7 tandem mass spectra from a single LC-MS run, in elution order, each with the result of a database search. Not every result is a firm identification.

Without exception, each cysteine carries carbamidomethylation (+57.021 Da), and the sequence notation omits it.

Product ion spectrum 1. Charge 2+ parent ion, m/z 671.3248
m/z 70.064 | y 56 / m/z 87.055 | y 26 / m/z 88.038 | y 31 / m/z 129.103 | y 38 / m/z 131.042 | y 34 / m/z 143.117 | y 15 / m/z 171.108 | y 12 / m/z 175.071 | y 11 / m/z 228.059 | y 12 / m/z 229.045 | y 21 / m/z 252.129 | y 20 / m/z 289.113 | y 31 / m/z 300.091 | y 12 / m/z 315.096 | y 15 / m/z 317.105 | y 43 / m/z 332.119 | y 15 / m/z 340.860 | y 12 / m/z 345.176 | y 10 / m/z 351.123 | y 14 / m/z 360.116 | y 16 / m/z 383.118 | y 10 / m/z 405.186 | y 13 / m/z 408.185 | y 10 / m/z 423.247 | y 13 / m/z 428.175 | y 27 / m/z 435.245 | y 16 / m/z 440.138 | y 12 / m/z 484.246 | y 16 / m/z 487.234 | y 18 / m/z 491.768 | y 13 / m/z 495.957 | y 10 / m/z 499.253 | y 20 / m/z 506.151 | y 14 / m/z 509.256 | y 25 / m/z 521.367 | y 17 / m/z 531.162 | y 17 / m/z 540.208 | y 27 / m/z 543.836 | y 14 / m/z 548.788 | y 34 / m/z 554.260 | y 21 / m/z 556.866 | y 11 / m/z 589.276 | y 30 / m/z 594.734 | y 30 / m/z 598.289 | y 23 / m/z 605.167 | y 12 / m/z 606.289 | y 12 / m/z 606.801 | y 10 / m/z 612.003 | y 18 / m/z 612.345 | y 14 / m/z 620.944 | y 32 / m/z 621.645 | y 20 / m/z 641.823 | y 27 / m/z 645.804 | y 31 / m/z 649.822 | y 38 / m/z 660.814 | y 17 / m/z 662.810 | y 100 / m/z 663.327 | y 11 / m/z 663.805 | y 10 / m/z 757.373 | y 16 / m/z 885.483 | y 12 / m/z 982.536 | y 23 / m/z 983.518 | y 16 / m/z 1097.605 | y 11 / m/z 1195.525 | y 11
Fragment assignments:
662.81 → p-NH3^2+
70.06 → imm. P
129.10 → y(1)-H2O
548.79 → y(10)^2+
88.04 → imm. D
589.28 → b(11)-H2O^2+
428.18 → DNPT internal
540.21 → b(5)-H2O
87.06 → imm. N
982.54 → y(9)
499.25 → y(4)
360.12 → b(3)
332.12 → a(3)
612.35 → y(5)
491.77 → y(9)^2+
885.48 → y(8)
440.14 → b(4)-NH3
228.06 → b(2)-H2O
1195.53 → b(11)
345.18 → y(3)-NH3
Ranked matches:
  [Carbamyl]-SDNPTATLHTNK	80%
  other	20%
Observed mass: 1340.635 Da

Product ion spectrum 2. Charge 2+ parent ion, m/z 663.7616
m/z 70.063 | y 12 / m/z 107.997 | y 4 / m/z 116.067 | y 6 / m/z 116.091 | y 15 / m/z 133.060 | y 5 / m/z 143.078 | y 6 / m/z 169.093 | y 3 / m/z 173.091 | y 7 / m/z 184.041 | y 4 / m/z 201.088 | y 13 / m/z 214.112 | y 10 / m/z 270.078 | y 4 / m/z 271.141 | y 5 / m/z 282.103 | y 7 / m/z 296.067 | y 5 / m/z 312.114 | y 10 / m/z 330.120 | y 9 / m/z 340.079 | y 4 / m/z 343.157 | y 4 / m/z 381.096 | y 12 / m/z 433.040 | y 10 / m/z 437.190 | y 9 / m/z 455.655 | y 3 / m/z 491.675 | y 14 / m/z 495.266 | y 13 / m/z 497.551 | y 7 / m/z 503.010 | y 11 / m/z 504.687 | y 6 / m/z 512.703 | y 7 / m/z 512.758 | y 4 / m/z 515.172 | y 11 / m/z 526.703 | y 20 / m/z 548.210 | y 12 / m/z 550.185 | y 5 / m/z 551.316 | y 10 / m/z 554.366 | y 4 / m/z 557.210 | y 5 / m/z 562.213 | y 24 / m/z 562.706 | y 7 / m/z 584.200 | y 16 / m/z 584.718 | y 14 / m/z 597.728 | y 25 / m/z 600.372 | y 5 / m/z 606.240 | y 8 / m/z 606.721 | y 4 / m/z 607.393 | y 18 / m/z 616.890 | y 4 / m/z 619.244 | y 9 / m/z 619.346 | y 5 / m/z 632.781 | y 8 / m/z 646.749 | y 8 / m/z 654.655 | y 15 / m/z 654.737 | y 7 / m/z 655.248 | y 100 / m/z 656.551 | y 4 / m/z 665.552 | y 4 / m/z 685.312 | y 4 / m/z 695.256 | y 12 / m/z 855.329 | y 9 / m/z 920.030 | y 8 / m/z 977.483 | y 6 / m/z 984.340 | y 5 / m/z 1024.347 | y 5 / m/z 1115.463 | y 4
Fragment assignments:
655.25 → y(7)
584.20 → y(6)
855.33 → y(9)
984.34 → y(10)
133.06 → y(1)
343.16 → b(4)
Ranked matches:
  AAAEEAEAEAAAAN plus a calcium ion in place of two protons (+37.947 Da), site not determined	30%
  other	70%
Observed mass: 1325.509 Da

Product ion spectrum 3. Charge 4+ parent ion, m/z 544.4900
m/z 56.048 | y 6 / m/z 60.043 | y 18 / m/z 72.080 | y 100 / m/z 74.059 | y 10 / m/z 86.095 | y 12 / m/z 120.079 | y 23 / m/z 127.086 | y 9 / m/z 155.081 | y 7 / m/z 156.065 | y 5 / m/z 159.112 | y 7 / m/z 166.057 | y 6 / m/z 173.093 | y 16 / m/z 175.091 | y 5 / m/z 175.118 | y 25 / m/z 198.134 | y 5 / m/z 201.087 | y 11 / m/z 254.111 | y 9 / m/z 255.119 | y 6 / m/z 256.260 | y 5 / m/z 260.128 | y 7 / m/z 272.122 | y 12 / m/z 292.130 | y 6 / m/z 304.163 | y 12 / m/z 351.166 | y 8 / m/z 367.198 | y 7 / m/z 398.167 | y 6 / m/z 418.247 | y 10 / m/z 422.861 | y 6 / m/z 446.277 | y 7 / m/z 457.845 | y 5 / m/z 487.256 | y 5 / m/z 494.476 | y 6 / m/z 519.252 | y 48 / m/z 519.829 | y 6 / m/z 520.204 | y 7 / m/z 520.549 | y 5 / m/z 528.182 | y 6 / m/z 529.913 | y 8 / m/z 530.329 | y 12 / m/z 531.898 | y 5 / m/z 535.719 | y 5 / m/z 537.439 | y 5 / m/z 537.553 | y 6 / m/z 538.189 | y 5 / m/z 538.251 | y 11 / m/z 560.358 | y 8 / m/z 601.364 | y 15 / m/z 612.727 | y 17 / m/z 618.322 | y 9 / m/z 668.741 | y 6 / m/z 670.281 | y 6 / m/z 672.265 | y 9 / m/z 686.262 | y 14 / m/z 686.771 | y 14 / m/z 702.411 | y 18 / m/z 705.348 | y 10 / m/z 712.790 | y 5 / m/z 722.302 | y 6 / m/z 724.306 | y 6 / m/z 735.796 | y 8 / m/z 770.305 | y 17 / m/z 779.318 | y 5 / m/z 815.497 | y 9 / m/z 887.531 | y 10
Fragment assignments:
72.08 → imm. V
519.25 → y(4)
175.12 → y(1)
120.08 → imm. F
770.31 → b(14)-H2O^2+
612.73 → b(11)^2+
686.26 → b(12)^2+
304.16 → y(2)
86.10 → imm. L/I
705.35 → y(6)
74.06 → imm. T
618.32 → y(5)
735.80 → b(13)^2+
260.13 → y(4)^2+
779.32 → b(14)^2+
Ranked matches:
  SLHDEFGDDVAFVSVTNER with a calcium ion in place of two protons (+37.947 Da); the site is not settled	40%
  other	60%
Observed mass: 2173.931 Da

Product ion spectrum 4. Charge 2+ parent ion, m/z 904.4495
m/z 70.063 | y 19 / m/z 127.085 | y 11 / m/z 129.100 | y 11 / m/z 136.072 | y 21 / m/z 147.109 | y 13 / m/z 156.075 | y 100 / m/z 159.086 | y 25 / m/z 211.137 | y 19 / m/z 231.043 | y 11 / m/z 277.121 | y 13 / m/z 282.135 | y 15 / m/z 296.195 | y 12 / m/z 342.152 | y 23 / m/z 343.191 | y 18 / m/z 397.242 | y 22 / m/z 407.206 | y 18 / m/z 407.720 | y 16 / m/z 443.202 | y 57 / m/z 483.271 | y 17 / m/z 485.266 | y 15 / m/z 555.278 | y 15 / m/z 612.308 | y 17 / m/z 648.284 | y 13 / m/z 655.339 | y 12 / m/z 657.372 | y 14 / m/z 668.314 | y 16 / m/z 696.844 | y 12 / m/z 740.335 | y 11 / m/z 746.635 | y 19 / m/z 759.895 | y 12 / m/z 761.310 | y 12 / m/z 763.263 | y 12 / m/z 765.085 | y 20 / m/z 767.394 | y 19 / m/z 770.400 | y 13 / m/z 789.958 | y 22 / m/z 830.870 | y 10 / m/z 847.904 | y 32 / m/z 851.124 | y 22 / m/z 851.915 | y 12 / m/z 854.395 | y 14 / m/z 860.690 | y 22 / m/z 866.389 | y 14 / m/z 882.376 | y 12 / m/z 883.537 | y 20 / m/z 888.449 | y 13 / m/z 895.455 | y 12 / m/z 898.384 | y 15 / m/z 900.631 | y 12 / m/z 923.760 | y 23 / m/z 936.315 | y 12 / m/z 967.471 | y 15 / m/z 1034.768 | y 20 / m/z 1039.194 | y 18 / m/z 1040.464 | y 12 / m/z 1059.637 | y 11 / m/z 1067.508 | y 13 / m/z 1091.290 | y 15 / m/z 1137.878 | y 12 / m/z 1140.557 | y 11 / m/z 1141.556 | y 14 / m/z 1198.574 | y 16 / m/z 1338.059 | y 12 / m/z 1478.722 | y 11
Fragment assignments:
156.08 → y(1)
443.20 → y(3)
847.90 → y(16)^2+
342.15 → y(2)
70.06 → imm. P
767.39 → b(8)
668.31 → b(7)
967.47 → b(10)
1141.56 → y(10) isotope
895.46 → p-H2O^2+
1140.56 → y(10)
Ranked matches:
  LPDVGEGVAEGELVTWH	75%
  other	25%
Observed mass: 1806.884 Da

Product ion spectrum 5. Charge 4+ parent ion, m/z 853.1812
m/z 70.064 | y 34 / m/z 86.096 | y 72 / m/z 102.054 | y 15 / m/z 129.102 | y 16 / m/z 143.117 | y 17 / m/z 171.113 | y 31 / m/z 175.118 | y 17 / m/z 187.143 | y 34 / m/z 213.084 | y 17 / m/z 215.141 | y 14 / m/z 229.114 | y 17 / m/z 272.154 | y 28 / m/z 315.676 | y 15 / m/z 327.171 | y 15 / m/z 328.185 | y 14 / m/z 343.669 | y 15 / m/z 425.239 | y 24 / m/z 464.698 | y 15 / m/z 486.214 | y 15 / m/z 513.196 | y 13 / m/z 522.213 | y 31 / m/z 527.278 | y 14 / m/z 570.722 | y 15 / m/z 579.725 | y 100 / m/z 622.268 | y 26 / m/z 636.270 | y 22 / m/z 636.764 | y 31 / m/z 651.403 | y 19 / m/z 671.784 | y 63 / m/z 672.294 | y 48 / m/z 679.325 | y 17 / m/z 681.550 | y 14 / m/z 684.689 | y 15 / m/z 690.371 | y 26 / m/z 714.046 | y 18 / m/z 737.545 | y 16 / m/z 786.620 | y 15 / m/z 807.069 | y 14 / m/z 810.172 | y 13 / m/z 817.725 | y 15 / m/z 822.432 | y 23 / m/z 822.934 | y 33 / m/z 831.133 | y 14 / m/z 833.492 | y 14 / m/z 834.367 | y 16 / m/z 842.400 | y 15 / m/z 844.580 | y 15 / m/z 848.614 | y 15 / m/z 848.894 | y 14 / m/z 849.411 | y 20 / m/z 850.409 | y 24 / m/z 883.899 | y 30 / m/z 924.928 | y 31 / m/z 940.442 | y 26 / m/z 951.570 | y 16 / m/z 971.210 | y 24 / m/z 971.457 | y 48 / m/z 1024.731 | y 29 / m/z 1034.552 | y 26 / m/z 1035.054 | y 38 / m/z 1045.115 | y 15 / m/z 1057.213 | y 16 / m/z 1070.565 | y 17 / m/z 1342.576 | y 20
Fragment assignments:
579.73 → b(10)^2+
86.10 → imm. L/I
671.78 → b(12)^2+
1035.05 → y(18)^2+ isotope
70.06 → imm. P
822.93 → y(14)^2+ isotope
522.21 → b(9)^2+
883.90 → b(16)^2+
1034.55 → y(18)^2+
940.44 → b(17)^2+
425.24 → PDLV internal
822.43 → y(14)^2+
636.27 → b(11)^2+
1342.58 → b(12)
651.40 → PDLVII internal
175.12 → y(1)
834.37 → b(15)^2+
570.72 → b(10)-H2O^2+
102.05 → a(1)
464.70 → b(8)^2+
328.19 → DLV internal
Ranked matches:
  EDAFRGDHDDIAPDLVIIPNHGFDLK[Carbamyl]SGFR	30%
  other	70%
Observed mass: 3408.696 Da

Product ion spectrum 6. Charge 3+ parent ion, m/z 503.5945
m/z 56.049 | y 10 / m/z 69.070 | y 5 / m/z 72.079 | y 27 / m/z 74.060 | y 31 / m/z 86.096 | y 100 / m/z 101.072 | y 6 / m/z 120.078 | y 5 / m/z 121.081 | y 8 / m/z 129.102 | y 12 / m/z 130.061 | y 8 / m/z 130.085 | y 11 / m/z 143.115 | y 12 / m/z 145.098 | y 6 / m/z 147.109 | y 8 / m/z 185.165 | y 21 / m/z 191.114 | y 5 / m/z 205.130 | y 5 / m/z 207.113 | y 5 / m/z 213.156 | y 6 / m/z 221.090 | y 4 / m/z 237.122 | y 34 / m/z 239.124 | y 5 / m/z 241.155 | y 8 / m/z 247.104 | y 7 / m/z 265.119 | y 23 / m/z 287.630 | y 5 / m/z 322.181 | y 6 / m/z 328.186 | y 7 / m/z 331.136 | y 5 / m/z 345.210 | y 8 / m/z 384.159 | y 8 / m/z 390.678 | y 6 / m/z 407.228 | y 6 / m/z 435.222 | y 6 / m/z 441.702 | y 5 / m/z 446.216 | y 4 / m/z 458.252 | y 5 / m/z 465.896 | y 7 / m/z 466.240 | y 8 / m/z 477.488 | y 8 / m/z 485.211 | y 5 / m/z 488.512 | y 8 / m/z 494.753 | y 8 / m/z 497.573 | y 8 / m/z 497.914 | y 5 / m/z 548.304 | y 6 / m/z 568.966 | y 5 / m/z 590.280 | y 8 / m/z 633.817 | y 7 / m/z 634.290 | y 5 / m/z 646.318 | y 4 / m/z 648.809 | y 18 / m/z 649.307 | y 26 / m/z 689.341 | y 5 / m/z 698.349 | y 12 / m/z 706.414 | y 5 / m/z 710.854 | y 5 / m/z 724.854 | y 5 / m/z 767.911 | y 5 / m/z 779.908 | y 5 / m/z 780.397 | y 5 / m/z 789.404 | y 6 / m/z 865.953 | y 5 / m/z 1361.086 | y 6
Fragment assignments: -
Ranked matches: no reliable match
Observed mass: 1507.762 Da

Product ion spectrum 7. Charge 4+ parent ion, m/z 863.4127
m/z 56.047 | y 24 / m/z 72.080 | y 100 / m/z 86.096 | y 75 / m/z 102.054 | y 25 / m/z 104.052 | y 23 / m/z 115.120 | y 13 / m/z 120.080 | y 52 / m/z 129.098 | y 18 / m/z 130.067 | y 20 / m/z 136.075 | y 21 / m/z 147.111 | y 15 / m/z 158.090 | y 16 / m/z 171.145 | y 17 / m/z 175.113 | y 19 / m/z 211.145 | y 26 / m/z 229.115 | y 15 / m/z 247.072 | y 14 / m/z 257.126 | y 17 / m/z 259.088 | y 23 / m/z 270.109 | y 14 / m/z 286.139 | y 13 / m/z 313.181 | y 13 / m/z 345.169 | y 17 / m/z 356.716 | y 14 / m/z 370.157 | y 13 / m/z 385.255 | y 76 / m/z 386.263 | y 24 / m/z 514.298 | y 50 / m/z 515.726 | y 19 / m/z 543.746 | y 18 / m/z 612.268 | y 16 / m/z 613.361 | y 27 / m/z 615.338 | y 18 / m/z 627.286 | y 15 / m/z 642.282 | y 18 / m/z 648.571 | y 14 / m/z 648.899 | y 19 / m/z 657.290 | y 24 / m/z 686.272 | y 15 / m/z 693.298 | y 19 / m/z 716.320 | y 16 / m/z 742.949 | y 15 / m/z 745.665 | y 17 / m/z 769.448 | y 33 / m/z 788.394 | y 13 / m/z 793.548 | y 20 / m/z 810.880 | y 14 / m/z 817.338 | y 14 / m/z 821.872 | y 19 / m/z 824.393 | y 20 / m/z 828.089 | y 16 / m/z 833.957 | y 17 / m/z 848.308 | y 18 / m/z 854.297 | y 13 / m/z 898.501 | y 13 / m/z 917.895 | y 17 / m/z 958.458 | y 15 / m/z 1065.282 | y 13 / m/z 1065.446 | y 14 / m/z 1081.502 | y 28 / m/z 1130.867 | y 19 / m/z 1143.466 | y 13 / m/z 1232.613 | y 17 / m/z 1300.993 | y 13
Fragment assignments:
72.08 → imm. V
385.26 → y(3)
86.10 → imm. L/I
120.08 → imm. F
514.30 → y(4)
769.45 → y(7)
1081.50 → b(21)^2+
613.36 → y(5)
211.15 → PL internal
102.05 → imm. E
657.29 → b(13)^2+
104.05 → imm. M
136.08 → imm. Y
693.30 → y(12)-NH3^2+
917.90 → b(18)^2+
612.27 → b(18)^3+
158.09 → y(1)-NH3
229.12 → LD internal
247.07 → DM internal
356.72 → y(6)^2+
286.14 → GLD internal
370.16 → b(7)^2+
898.50 → y(8)
Ranked matches:
  SRHDGGEFAAGLDAYTGEVIDMEEEGVVEPLR picked at isotope +2	90%
Modified residues: none; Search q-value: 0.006; Observed mass: 3449.622 Da (M+2 peak); Order taken from the database: S1-E7, F8-D13, A14-E18, V19-D21, M22-E24, P30-R32

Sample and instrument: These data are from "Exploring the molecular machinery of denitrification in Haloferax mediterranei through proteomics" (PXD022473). Sample species: Haloferax mediterranei ATCC 33500. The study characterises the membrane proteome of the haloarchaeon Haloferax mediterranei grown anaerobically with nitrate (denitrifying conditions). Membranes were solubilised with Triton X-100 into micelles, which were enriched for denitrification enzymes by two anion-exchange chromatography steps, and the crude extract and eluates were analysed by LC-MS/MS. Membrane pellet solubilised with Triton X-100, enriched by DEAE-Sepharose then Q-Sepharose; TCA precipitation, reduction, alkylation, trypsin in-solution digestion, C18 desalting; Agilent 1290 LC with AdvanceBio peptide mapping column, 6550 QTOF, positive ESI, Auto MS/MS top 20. Sample conditions: strain: R-4 (ATCC 33500); material: membrane fraction (detergent micelles); genotype: wild type; treatment: anaerobic with 50 mM nitrate (denitrifying); time: 6 days anaerobic incubation; medium: 20% salt water with 0.5% yeast extract; extract: Triton X-100 solubilised membrane proteins; method: reversed-phase peptide LC, positive ESI QTOF, Auto MS/MS. Protease: trypsin. Tandem mass spectra were obtained by CID.